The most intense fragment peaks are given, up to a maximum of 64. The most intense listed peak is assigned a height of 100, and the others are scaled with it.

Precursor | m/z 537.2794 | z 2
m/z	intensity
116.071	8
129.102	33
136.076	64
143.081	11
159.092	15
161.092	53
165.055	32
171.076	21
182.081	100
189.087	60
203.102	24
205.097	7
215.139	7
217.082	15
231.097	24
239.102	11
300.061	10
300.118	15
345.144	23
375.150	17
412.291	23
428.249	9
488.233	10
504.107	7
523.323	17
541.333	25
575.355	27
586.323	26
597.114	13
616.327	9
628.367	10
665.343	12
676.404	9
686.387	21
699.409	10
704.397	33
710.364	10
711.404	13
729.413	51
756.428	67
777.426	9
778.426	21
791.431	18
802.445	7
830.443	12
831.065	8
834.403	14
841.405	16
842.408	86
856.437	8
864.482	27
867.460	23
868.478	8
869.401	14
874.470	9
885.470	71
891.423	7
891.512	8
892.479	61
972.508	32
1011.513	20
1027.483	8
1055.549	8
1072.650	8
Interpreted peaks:
182.081,y1 +Y
345.144,y2 +Y
586.323,y4 +KL
699.409,y5 +L
756.428,y6 +G
885.470,y7 +E
972.508,y8 +S
189.087,b2 +TS
375.150,b4 +EG
488.233,b5 +L
616.327,b6 +K
729.413,b7 +L
892.479,b8 +Y
867.460,y7-H2O
171.076,b2-H2O
300.118,b3-H2O
711.404,b7-H2O
874.470,b8-H2O
161.092,a2
864.482,a8
217.082,int SE
412.291,int GLKL
428.249,int EGLK
136.076,imm. Y
Top candidate: TSEGLKLYY (near certain, 99%)
Elemental formula: C50H76N10O16
Calculated mass: 1072.5441 Da
Explained intensity: 56%
Cleavages seen: 8 of 8
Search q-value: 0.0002
Source protein: E3 ubiquitin-protein ligase SHPRH (SHPRH, Q149N8)
Location: 340-348
Organism: Homo sapiens
Observed mass: 1072.544 Da

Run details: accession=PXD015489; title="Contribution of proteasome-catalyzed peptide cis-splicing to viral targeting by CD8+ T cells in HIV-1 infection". The material is from Homo sapiens. Sample conditions: strain: C8166; material: T cell line cells; treatment: uninfected; extract: HLA class I-bound peptides (W6/32 immunoprecipitation). No protease step here; the peptides were measured undigested. Instrument used: Orbitrap Fusion Lumos.